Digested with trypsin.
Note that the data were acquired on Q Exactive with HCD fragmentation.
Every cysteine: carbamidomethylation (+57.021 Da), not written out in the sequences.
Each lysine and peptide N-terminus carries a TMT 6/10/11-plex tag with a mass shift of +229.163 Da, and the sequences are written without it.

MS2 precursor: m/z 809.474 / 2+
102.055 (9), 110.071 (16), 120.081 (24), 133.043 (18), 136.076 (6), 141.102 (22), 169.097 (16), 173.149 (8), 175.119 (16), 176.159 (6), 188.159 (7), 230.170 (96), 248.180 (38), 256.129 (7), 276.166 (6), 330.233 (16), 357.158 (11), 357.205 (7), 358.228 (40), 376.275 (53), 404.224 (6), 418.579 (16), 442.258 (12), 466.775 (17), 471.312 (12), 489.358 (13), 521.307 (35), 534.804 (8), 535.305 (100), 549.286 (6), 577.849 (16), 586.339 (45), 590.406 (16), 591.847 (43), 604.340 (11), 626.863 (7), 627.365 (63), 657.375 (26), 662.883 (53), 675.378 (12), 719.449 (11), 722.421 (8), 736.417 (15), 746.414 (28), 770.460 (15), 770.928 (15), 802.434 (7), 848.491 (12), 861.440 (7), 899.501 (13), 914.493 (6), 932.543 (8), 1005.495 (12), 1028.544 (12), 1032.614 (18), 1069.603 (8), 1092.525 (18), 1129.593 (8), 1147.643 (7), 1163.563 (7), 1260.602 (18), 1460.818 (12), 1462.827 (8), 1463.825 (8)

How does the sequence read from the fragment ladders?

The precursor, m/z 809.474 with charge state 2+, has neutral mass 1616.933 Da.

With water plus a proton (19.018) as the starting point, the y ladder from the C-terminus reads:
y1 376.275: +357.257 = K(+229.16)
y2 489.358: +113.083 = L/I
y3 590.406: +101.048 = T
y4 719.449: +129.043 = E
y5 848.491: +129.042 = E
y7 1032.614: +184.123 = a gap that may be A + L/I (this step gives no order)
y8 1147.643: +115.029 = D
From the final y ion to the full peptide (MH+): 470.30 = a gap that may be L/I + Q, after taking off the terminal +229.16 (this step gives no order)

b ions: N-terminus first, starting mass one proton (1.007):
b1 358.228: +357.221 = Q with the terminal +229.16
b2 471.312: +113.084 = L/I
b3 586.339: +115.027 = D
b4 657.375: +71.036 = A
b5 770.460: +113.085 = L/I
b6 899.501: +129.041 = E
b7 1028.544: +129.043 = E
b8 1129.593: +101.049 = T
From the last b ion to the whole peptide (MH+, less water): 470.34 = a gap that may be K(+229.16) + L/I (this step gives no order)

The assignment is QLDAIEETIK, and calculation gives its mass as 1616.939 Da. The steps do not tell L from I, so the letters chosen there are not shown by the ladders.

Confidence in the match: high, 99%
Assignments: intact tag (230.170) | y1 (376.275) | b3 (586.339) | b1 (358.228) | b4 (657.375) | y7 (1032.614) | y3 (590.406) | a1 (330.233) | b5 (770.460) | y2 (489.358) | b6 (899.501) | y5 (848.491) | b7 (1028.544) | b2 (471.312) | y4 (719.449) | imm(E) (102.055) | b8 (1129.593) | y8 (1147.643)